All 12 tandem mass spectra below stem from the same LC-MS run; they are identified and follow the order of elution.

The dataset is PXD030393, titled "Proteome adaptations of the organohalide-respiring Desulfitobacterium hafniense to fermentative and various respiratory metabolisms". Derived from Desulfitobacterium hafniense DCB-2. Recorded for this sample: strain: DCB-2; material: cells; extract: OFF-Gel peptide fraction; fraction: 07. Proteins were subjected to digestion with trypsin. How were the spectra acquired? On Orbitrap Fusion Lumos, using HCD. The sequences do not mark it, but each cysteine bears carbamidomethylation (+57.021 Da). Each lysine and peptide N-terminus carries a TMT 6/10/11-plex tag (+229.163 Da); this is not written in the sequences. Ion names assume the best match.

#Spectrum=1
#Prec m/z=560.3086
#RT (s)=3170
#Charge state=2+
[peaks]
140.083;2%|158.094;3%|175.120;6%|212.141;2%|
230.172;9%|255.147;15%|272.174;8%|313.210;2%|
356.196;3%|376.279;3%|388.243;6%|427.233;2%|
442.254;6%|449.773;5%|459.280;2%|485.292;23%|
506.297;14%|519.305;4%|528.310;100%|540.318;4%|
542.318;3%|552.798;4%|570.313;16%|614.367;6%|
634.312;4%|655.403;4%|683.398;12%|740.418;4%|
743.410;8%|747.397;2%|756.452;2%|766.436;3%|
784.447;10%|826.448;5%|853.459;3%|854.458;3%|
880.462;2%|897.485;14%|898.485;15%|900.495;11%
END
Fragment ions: 175.120 -> y1, 272.174 -> y2, 614.367 -> y5, 743.410 -> y6, 634.312 -> b3, 747.397 -> b4, 158.094 -> y1-NH3, 255.147 -> y2-NH3, 356.196 -> y3-NH3, 442.254 -> b2-CH4SO, 570.313 -> b3-CH4SO, 683.398 -> b4-CH4SO, 784.447 -> b5-CH4SO, 528.310 -> precursor-CH4SO^2, 230.172 -> tag ion
Candidate peptides:
1) M[+15.9949]EQLTPR: 99%
Bonds covered: 6 of 6 | Taxon: Desulfitobacterium hafniense

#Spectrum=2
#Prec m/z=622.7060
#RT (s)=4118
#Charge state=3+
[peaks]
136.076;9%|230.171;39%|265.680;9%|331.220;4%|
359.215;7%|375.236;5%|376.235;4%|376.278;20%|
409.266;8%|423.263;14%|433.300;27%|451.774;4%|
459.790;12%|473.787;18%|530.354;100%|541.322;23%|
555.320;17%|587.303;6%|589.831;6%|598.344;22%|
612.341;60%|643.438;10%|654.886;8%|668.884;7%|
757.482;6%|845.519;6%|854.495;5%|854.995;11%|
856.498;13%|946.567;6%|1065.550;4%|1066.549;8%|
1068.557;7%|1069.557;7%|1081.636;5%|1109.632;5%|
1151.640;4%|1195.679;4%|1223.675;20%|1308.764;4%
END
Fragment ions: 376.278 -> y1, 433.300 -> y2, 530.354 -> y3, 265.680 -> y3^2, 643.438 -> y4, 757.482 -> y5, 359.215 -> b1, 845.519 -> b3, 423.263 -> b3^2, 946.567 -> b4, 473.787 -> b4^2, 1109.632 -> b5, 555.320 -> b5^2, 1223.675 -> b6, 612.341 -> b6^2, 668.884 -> b7^2, 331.220 -> a1, 1081.636 -> a5, 1195.679 -> a6, 136.076 -> Imm-Y, 230.171 -> tag ion
Candidate peptides:
1) EKETYNLPGK: 99%
Bonds covered: 8 of 9 | Taxon: Desulfitobacterium hafniense

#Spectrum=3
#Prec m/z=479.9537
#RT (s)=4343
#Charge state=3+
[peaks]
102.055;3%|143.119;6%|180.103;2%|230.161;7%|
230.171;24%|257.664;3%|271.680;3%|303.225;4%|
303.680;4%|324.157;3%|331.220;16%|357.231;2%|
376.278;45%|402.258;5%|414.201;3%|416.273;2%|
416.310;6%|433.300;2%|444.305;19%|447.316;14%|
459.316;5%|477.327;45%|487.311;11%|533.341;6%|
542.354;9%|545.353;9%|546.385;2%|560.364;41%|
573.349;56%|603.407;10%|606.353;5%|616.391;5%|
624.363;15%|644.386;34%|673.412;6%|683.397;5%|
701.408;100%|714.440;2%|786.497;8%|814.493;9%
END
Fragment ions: 376.278 -> y1, 477.327 -> y2, 624.363 -> y3, 331.220 -> b1, 444.305 -> b2, 573.349 -> b3, 644.386 -> b4, 701.408 -> b5, 814.493 -> b6, 459.316 -> y2-H2O, 230.161 -> y2-H2O^2, 560.364 -> y3-CH4SO, 606.353 -> y3-H2O, 303.680 -> y3-H2O^2, 683.397 -> b5-H2O, 303.225 -> a1, 416.310 -> a2, 545.353 -> a3, 616.391 -> a4, 673.412 -> a5, 786.497 -> a6, 102.055 -> Imm-E, 230.171 -> tag ion
Candidate peptides:
1) TIEAGIM[+15.9949]TK: 99%
Bonds covered: 8 of 8 | Taxon: Desulfitobacterium hafniense

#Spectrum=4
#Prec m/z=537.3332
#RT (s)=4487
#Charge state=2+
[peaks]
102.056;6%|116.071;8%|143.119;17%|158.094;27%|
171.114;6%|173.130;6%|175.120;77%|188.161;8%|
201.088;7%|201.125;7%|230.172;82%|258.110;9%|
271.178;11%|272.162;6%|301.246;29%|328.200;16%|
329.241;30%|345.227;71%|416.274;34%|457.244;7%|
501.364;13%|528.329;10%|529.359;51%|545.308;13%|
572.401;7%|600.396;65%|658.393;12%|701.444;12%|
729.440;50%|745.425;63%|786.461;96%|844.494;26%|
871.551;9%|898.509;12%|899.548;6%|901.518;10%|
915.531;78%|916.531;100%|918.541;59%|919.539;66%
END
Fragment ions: 175.120 -> y1, 345.227 -> y3, 545.308 -> y5, 658.393 -> y6, 745.425 -> y7, 329.241 -> b1, 416.274 -> b2, 529.359 -> b3, 600.396 -> b4, 729.440 -> b5, 786.461 -> b6, 899.548 -> b7, 158.094 -> y1-NH3, 271.178 -> y2-NH3, 328.200 -> y3-NH3, 457.244 -> y4-NH3, 301.246 -> a1, 501.364 -> a3, 572.401 -> a4, 701.444 -> a5, 871.551 -> a7, 528.329 -> precursor-H2O^2, 143.119 -> internal-GI-CO, 171.114 -> internal-GI, 173.130 -> internal-SL-CO, 201.088 -> internal-AE, 201.125 -> internal-SL, 258.110 -> internal-AEG, 272.162 -> internal-SLA, 102.056 -> Imm-E, 230.172 -> tag ion
Candidate peptides:
1) VSLAEGIR: 99%
Bonds covered: 7 of 7 | Taxon: Desulfitobacterium hafniense

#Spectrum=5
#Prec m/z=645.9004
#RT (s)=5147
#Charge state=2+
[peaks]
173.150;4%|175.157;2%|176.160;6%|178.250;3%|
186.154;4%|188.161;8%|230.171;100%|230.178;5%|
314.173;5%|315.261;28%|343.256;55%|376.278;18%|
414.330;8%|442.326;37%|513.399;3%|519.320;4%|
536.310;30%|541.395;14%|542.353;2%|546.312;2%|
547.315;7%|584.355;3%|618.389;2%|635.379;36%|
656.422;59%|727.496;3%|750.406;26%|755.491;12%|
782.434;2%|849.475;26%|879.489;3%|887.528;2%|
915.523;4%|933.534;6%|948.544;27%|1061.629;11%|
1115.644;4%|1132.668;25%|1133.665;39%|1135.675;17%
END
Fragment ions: 376.278 -> y1, 536.310 -> y2, 635.379 -> y3, 750.406 -> y4, 849.475 -> y5, 948.544 -> y6, 343.256 -> b1, 442.326 -> b2, 541.395 -> b3, 656.422 -> b4, 755.491 -> b5, 915.523 -> b6, 315.261 -> a1, 414.330 -> a2, 513.399 -> a3, 727.496 -> a5, 887.528 -> a6, 314.173 -> internal-VVD, 230.171 -> tag ion
Candidate peptides:
1) LVVDVCK: 99%
Bonds covered: 6 of 6 | Taxon: Desulfitobacterium hafniense

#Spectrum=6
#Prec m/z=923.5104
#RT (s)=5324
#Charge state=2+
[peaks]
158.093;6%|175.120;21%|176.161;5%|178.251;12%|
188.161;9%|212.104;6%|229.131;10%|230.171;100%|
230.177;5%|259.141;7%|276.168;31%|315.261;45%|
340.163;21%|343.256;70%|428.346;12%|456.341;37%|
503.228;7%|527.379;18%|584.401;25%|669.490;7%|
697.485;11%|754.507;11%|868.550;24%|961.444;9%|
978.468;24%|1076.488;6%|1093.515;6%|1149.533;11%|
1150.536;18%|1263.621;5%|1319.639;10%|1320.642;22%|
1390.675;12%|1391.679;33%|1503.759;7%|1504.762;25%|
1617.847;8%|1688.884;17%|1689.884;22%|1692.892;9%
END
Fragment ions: 175.120 -> y1, 276.168 -> y2, 978.468 -> y9, 1149.533 -> y11, 1319.639 -> y13, 1390.675 -> y14, 1503.759 -> y15, 343.256 -> b1, 456.341 -> b2, 527.379 -> b3, 584.401 -> b4, 697.485 -> b5, 754.507 -> b6, 868.550 -> b7, 158.093 -> y1-NH3, 259.141 -> y2-NH3, 961.444 -> y9-NH3, 315.261 -> a1, 428.346 -> a2, 669.490 -> a5, 212.104 -> internal-NP, 340.163 -> internal-PGGQ, 503.228 -> internal-PGGQY, 230.171 -> tag ion
Candidate peptides:
1) LIAGLGNPGGQYAETR: 99%
Bonds covered: 9 of 15 | Taxon: Desulfitobacterium hafniense

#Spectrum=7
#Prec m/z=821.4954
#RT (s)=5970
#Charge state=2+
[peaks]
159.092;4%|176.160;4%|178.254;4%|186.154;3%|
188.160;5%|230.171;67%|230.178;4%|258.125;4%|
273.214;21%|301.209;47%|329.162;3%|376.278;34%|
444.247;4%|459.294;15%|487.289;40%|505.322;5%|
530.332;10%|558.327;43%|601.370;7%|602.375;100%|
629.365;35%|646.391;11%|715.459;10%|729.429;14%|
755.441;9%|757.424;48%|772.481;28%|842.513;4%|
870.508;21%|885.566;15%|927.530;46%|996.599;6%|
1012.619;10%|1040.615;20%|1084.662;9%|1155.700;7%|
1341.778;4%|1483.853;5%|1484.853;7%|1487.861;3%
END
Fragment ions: 376.278 -> y1, 505.322 -> y2, 602.375 -> y3, 715.459 -> y4, 772.481 -> y5, 885.566 -> y6, 1084.662 -> y8, 1155.700 -> y9, 1341.778 -> y10, 301.209 -> b1, 487.289 -> b2, 558.327 -> b3, 629.365 -> b4, 757.424 -> b5, 870.508 -> b6, 927.530 -> b7, 1040.615 -> b8, 996.599 -> y7-NH3, 273.214 -> a1, 459.294 -> a2, 530.332 -> a3, 601.370 -> a4, 729.429 -> a5, 842.513 -> a6, 1012.619 -> a8, 258.125 -> internal-WA, 329.162 -> internal-WAA, 159.092 -> Imm-W, 230.171 -> tag ion
Candidate peptides:
1) AWAAQLGLPEK: 99%
Bonds covered: 10 of 10 | Taxon: Desulfitobacterium hafniense

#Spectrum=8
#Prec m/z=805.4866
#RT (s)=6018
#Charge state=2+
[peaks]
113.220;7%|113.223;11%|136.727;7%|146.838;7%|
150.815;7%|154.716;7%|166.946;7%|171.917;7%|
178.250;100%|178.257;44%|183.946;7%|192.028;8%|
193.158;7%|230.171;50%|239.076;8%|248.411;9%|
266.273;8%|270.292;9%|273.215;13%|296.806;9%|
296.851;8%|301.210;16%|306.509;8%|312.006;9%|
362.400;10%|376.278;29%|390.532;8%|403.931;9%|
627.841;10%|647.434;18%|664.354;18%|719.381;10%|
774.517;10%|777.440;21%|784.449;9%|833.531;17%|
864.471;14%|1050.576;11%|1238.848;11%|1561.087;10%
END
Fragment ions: 376.278 -> y1, 647.434 -> y4, 833.531 -> y6, 301.210 -> b1, 664.354 -> b4, 777.440 -> b5, 864.471 -> b6, 1050.576 -> b8, 273.215 -> a1, 230.171 -> tag ion
Candidate peptides:
1) AFSELSVSALK: 99%
Bonds covered: 7 of 10 | Taxon: Desulfitobacterium hafniense

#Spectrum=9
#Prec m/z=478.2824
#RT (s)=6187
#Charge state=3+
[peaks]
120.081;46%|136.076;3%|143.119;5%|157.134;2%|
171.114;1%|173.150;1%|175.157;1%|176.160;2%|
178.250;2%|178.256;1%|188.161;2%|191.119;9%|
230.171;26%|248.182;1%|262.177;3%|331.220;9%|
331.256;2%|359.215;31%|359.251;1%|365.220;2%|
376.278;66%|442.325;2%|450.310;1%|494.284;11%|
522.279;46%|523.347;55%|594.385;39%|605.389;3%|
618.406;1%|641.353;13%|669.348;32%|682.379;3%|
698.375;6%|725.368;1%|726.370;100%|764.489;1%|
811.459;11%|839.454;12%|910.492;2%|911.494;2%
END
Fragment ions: 376.278 -> y1, 523.347 -> y2, 262.177 -> y2^2, 594.385 -> y3, 764.489 -> y5, 359.215 -> b1, 522.279 -> b2, 669.348 -> b3, 726.370 -> b4, 839.454 -> b5, 910.492 -> b6, 359.251 -> y1-NH3, 331.220 -> a1, 494.284 -> a2, 641.353 -> a3, 698.375 -> a4, 811.459 -> a5, 143.119 -> internal-GI-CO, 171.114 -> internal-GI, 120.081 -> Imm-F, 136.076 -> Imm-Y, 230.171 -> tag ion
Candidate peptides:
1) EYFGIAFK: 99%
Bonds covered: 7 of 7 | Taxon: Desulfitobacterium hafniense

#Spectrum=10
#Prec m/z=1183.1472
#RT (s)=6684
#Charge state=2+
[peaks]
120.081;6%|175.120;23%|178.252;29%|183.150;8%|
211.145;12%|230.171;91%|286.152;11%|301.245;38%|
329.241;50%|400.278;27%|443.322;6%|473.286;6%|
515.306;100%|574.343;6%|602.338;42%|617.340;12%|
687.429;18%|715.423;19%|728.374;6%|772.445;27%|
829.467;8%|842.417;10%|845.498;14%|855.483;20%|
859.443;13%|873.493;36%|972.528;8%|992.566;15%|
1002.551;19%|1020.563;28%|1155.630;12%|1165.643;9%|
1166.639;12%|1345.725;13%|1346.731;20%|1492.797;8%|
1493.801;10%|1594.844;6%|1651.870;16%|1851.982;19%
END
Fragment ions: 175.120 -> y1, 473.286 -> y4, 617.340 -> y6, 859.443 -> y8, 972.528 -> y9, 1345.725 -> y12, 1492.797 -> y13, 329.241 -> b1, 400.278 -> b2, 515.306 -> b3, 602.338 -> b4, 715.423 -> b5, 772.445 -> b6, 873.493 -> b7, 1020.563 -> b8, 286.152 -> y2-NH3, 728.374 -> y7-NH3, 842.417 -> y8-NH3, 1165.643 -> y11-NH3, 855.483 -> b7-H2O, 1002.551 -> b8-H2O, 301.245 -> a1, 574.343 -> a4, 687.429 -> a5, 845.498 -> a7, 992.566 -> a8, 183.150 -> internal-PL-CO, 211.145 -> internal-PL, 120.081 -> Imm-F, 230.171 -> tag ion, 1166.639 -> y11-NH3+i, 1346.731 -> y12+i, 1493.801 -> y13+i
Candidate peptides:
1) VADSLGTFYPLINQGSGLQR: 99%
Bonds covered: 13 of 19 | Taxon: Desulfitobacterium hafniense

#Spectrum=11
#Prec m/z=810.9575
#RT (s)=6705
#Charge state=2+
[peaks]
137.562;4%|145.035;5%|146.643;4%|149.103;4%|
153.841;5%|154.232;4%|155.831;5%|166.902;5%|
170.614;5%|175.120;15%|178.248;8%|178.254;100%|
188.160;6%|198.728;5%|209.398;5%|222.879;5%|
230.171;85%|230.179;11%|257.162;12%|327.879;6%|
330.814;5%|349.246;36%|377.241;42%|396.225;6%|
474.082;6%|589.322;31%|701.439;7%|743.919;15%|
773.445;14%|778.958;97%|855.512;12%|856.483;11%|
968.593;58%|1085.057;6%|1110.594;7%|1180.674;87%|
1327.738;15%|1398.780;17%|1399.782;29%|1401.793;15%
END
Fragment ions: 175.120 -> y1, 701.439 -> y6, 377.241 -> b1, 589.322 -> b3, 773.445 -> b5, 257.162 -> y2-NH3, 855.512 -> y8-CH4SO, 968.593 -> y9-CH4SO, 1180.674 -> y11-CH4SO, 856.483 -> b6-CH4SO, 349.246 -> a1, 778.958 -> precursor-CH4SO^2, 230.171 -> tag ion
Candidate peptides:
1) FPDLAM[+15.9949]LQSVVR: 90%
Bonds covered: 5 of 11 | Taxon: Desulfitobacterium hafniense

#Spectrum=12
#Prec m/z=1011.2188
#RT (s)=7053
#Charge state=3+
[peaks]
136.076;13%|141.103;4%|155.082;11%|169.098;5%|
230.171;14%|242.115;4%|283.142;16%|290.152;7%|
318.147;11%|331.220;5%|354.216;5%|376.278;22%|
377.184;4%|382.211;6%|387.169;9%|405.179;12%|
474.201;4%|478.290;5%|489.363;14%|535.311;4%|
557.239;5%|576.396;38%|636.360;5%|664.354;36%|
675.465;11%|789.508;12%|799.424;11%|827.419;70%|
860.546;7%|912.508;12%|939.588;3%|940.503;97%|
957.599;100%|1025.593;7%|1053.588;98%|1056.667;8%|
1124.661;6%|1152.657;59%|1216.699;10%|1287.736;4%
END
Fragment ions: 376.278 -> y1, 489.363 -> y2, 576.396 -> y3, 675.465 -> y4, 789.508 -> y5, 860.546 -> y6, 957.599 -> y7, 1056.667 -> y8, 1216.699 -> y9, 1287.736 -> y10, 331.220 -> b1, 478.290 -> b2, 535.311 -> b3, 664.354 -> b4, 827.419 -> b5, 940.503 -> b6, 1053.588 -> b7, 1152.657 -> b8, 939.588 -> y7-H2O, 636.360 -> a4, 799.424 -> a5, 912.508 -> a6, 1025.593 -> a7, 1124.661 -> a8, 141.103 -> internal-PA-CO, 155.082 -> internal-PG, 169.098 -> internal-PA, 283.142 -> internal-PAN, 318.147 -> internal-PGY, 382.211 -> internal-VPAN, 405.179 -> internal-PGYS, 136.076 -> Imm-Y, 230.171 -> tag ion
Candidate peptides:
1) TFGEYLLVPGYSSTACVPANVSLK: 99%
Bonds covered: 18 of 23 | Taxon: Desulfitobacterium hafniense